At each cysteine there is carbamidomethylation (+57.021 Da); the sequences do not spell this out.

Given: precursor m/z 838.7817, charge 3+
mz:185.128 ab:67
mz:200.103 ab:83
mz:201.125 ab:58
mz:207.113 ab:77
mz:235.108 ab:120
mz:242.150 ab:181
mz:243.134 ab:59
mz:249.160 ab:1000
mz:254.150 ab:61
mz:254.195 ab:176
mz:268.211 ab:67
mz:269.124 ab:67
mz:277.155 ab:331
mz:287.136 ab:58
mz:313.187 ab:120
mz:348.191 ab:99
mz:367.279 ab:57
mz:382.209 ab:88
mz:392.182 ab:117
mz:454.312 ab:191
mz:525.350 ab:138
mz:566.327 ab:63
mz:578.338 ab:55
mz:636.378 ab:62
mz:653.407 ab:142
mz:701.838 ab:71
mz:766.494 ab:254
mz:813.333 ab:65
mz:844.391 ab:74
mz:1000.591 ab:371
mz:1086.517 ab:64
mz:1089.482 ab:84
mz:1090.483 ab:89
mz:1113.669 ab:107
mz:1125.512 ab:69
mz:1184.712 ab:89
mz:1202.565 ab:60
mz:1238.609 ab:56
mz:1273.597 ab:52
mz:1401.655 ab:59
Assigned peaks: 254.195 [y2+ +VK(+8)], 367.279 [y3+ +I], 454.312 [y4+ +S], 525.350 [y5+ +A], 653.407 [y6+ +Q], 766.494 [y7+ +L], 1000.591 [y9+ +YA], 1113.669 [y10+ +L], 1184.712 [y11+ +A], 277.155 [b2+ +YL], 392.182 [b3+ +D], 1089.482 [b9+], 1202.565 [b10+ +L], 1401.655 [b12+ +QA], 636.378 [y6-NH3+], 249.160 [a2+], 185.128 [internal AL], 200.103 [internal QA], 201.125 [internal SI], 207.113 [internal YA-CO], 235.108 [internal YA], 242.150 [internal LQ], 243.134 [internal EL], 269.124 [internal QAS-H2O], 287.136 [internal QAS], 313.187 [internal LQA], 348.191 [internal ALY], 1090.483 [b9+ iso1]
Proposed peptides:
- YLDSDTEK(+8)ELQALYALQASIVK(+8) (99%)
PTMs: a heavy SILAC label on K8 and a heavy SILAC label on K22; Monoisotopic mass: 2513.3236 Da; Matched intensity: 85%; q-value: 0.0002; Source protein: Eukaryotic translation initiation factor 4 gamma 3 (EIF4G3, O43432); Protein positions: 1499-1520; Species: Homo sapiens; Neutral mass: 2513.323 Da

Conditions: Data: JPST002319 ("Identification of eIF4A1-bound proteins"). Biological source: Homo sapiens. The protease here was trypsin. Spectra from Q Exactive.